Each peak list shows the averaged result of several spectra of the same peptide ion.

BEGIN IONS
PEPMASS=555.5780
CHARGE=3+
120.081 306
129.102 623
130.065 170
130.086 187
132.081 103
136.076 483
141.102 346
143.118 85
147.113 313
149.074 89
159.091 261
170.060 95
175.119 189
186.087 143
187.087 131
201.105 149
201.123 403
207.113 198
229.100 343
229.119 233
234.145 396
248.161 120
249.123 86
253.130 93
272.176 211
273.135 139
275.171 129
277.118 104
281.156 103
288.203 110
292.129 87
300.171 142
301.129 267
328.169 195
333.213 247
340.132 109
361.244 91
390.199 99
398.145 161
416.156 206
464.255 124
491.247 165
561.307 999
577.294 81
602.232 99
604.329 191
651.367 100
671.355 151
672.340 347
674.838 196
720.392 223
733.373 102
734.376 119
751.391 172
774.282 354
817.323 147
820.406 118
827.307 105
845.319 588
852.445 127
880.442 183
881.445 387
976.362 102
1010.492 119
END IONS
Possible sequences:
1) HYDWN[Deamidated]GAMQPMVSK	almost certain
Monoisotopic mass: 1663.7123 Da; Intensity explained: 54%; Protein's organism: Escherichia coli; Stretches of unproven order: H1-Y2, N5-G6
Interpreted peaks:
  129.10 y1-H2O
  130.09 y1-NH3
  136.08 Y immonium
  147.11 y1
  159.09 W immonium
  201.11 int. PM-CO
  229.10 int. PM
  234.15 y2
  273.14 a2
  281.16 y5++
  301.13 b2
  328.17 int. PMV
  333.21 y3
  398.15 b3-H2O
  416.16 b3
  464.26 y4
  561.31 y5
  602.23 b4
  671.36 y6-H2O
  672.34 y6-NH3
  774.28 b6
  817.32 a7
  820.41 y7
  827.31 b7-H2O
  845.32 b7
  976.36 b8

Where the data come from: The sample derives from Escherichia coli. Fragmentation used: HCD.